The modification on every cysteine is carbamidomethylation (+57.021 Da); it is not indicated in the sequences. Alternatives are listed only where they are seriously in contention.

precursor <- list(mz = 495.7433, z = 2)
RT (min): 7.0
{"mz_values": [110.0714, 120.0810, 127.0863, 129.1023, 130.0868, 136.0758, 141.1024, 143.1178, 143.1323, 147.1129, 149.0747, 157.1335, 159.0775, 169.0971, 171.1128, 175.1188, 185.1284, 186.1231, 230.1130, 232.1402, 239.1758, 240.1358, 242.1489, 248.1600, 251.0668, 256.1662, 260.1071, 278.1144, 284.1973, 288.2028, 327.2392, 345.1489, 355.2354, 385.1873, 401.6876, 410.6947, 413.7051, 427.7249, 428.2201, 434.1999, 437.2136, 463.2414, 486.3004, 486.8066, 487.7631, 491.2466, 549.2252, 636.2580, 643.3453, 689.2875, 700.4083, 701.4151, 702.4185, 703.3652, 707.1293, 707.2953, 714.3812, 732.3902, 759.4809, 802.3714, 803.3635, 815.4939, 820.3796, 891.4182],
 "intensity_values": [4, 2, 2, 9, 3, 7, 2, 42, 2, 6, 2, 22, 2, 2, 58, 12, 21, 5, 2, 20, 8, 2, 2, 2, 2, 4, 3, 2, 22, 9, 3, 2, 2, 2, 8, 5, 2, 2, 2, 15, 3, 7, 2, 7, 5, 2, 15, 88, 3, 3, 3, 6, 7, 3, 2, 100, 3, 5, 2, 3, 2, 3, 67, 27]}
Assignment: VALASDSDGR (strong, 90%)
PTMs: none
Theoretical neutral mass: 989.4778 Da
Error: -5.8 ppm
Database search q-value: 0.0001
From protein: Claudin (SMAX5B_017202, A0A2U9B6L1)
Location: 211-220
Species: Scophthalmus maximus
Residues whose order the peaks leave open: S7-D8
Ion assignments: y(1) = 175.1188 | y(2) = 232.1402 | y(4) = 434.1999 | y(5) = 549.2252 | y(6) = 636.2580 | y(7) = 707.2953 | y(8) = 820.3796 | y(8)^2 = 410.6947 | y(9) = 891.4182 | b(2) = 171.1128 | b(3) = 284.1973 | b(4) = 355.2354 | y(7)-18 = 689.2875 | y(7)-18^2 = 345.1489 | y(8)-18 = 802.3714 | y(8)-18^2 = 401.6876 | a(2) = 143.1178 | a(4) = 327.2392 | AL-28 internal = 157.1335 | AS internal = 159.0775 | AL internal = 185.1284 | ALA internal = 256.1662

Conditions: Source species: Scophthalmus maximus. Sample conditions: material: liver lipid droplets; time: 48 hours post-injection; treatment: PBS injection (control). The proteins were cleaved with trypsin. The measurements used Q Exactive HF as the mass spectrometer and HCD for fragmentation.